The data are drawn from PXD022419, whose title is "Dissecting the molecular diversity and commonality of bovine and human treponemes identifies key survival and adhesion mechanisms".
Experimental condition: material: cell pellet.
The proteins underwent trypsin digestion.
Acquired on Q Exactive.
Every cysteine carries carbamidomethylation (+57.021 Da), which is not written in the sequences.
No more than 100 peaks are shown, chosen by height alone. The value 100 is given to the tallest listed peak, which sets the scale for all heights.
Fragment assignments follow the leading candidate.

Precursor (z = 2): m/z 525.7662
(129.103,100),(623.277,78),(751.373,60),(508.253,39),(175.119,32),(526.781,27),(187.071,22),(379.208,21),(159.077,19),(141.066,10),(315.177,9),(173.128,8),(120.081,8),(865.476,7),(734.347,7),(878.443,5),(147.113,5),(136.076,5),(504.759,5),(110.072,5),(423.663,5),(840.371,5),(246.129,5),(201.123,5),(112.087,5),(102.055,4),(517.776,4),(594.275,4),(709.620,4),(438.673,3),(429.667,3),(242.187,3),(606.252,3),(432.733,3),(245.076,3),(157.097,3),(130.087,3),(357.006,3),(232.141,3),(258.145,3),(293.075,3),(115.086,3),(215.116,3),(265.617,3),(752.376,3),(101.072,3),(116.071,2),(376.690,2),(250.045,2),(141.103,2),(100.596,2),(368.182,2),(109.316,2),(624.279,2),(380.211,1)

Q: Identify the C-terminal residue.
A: Arginine, written R.

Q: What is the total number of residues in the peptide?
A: 9 amino acid residues.

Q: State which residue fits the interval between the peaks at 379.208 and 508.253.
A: The interval measures 129.045 and matches glutamate (E), residue mass 129.043.

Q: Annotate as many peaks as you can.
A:
y1	175.12
y2	232.14
y3	379.21
y4	508.25
y5	623.28
y6	751.37
y7++	432.73
b2	187.07
y2-NH3	215.12
y5-NH3	606.25
y6-NH3	734.35
a2	159.08
int. IK	242.19
int. DE	245.08
immonium E	102.06
immonium R-NH3	112.09
immonium F	120.08
y3 isotope	380.21
y5 isotope	624.28
y6 isotope	752.38

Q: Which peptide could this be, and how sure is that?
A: GEIKDEFGR
How sure: 99%

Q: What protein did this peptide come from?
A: Urocanate reductase (FUT82_04145, A0A0B7GRK1, Treponema phagedenis), residues 499 to 507.

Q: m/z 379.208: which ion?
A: What appears at m/z 379.208 is y3, namely the last 3 residues (FGR), charge 1+.

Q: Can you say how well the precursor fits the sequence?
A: Theoretical m/z 525.7644; mass error +3.5 ppm.